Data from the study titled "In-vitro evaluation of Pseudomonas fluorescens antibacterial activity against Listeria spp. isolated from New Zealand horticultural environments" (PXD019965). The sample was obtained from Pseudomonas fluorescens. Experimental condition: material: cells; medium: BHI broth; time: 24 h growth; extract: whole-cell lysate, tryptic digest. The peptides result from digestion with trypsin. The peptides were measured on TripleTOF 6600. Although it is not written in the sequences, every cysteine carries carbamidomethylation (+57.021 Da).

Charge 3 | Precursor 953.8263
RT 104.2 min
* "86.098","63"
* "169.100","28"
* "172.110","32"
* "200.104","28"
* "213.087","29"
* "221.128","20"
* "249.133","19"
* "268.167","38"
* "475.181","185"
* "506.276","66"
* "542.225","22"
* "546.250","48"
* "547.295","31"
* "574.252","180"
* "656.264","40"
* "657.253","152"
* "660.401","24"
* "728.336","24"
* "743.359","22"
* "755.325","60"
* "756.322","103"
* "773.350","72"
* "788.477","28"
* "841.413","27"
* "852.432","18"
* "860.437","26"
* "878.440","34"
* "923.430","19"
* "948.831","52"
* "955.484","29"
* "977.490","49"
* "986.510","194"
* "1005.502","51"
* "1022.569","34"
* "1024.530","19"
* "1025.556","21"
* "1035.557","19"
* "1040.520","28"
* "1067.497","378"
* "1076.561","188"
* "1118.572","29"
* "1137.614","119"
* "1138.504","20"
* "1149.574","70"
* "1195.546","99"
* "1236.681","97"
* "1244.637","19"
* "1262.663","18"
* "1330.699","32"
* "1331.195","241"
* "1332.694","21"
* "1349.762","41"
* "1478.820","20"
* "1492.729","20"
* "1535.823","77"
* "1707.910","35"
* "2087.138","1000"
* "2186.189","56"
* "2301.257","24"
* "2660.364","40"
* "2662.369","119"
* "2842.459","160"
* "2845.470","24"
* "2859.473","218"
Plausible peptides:
1. QAPDFDVPAVLGNGEIVDSFKLSEAIK (near certain, 99%)
Modifications: none | Precursor mass error: -4.6 ppm | Backbone bonds with an ion: 13 of 26 | Measured neutral mass: 2858.457 Da
Assignments: y6 at 660.401, y7 at 788.477, y9 at 1022.569, y10 at 1137.614, y11 at 1236.681, y12 at 1349.762, y13 at 1478.820, y14 at 1535.823, y20 at 2087.138, y21 at 2186.189, y22 at 2301.257, y25 at 2660.364, y25++ at 1330.699, b2 at 200.104, b7 at 773.350, b10 at 1040.520, y20-NH3++ at 1035.557, b5-NH3 at 542.225, b6-H2O at 656.264, b6-NH3 at 657.253, b7-H2O at 755.325, b7-NH3 at 756.322, b9-H2O at 923.430, b15-H2O at 1492.729, a2 at 172.110, p at 2859.473, int PD at 213.087, int VPA at 268.167, int PDFD at 475.181, int PDFDV at 574.252, imm. L/I at 86.098